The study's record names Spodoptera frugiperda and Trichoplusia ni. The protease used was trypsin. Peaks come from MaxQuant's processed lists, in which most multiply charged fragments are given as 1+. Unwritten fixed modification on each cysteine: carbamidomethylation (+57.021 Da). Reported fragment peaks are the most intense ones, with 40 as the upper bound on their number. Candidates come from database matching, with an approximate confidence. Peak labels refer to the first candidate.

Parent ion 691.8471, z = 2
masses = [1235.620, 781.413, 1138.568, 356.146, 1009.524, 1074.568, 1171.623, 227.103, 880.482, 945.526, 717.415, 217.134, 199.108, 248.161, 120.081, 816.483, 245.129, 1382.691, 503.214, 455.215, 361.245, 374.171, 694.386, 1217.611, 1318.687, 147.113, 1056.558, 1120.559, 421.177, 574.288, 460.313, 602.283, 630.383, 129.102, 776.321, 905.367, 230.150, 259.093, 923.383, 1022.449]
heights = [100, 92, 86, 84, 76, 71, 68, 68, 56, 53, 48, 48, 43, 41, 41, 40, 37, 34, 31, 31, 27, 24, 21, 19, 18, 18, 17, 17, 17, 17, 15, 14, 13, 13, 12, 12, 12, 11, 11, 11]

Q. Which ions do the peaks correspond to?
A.
y1 +K: 147.113
y2 +T: 248.161
y3 +L: 361.245
y4 +V: 460.313
y6 +SM[Oxidation]: 694.386
y7 +S: 781.413
y8 +V: 880.482
y9 +E: 1009.524
y10 +E: 1138.568
y11 +P: 1235.620
b2 +FP: 245.129
b3 +E: 374.171
b4 +E: 503.214
b5 +V: 602.283
b8 +SSM[Oxidation]: 923.383
b9 +V: 1022.449
y1-H2O: 129.102
y2-H2O: 230.150
y6-CH4SO: 630.383
y7-CH4SO: 717.415
y8-CH4SO: 816.483
y9-CH4SO: 945.526
y10-CH4SO: 1074.568
y10-H2O: 1120.559
y11-CH4SO: 1171.623
y11-H2O: 1217.611
b8-H2O: 905.367
a2: 217.134
a5: 574.288
precursor: 1382.691
internal-PE-CO: 199.108
internal-PE: 227.103
internal-EE: 259.093
internal-PEE: 356.146
internal-VSSM[Oxidation]: 421.177
internal-PEEV: 455.215
F immonium: 120.081

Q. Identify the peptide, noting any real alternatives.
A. FPEEVSSM[Oxidation]VLTK (confidence 0.99)

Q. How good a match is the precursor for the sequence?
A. Compared with the calculated m/z (691.8472), the error amounts to -0.2 ppm.

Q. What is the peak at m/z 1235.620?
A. m/z 1235.620 is assigned as y11, that is, the last 11 residues (PEEVSSMVLTK), charge 1+.

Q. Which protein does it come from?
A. Heat shock 70 kDa protein cognate 4 (SFRICE003522.2, A0A2H1WFA2, Spodoptera frugiperda), residues 116 to 127; number of other genes with the same peptide: 3.

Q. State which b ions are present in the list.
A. b2, b3, b4, b5, b8 and b9.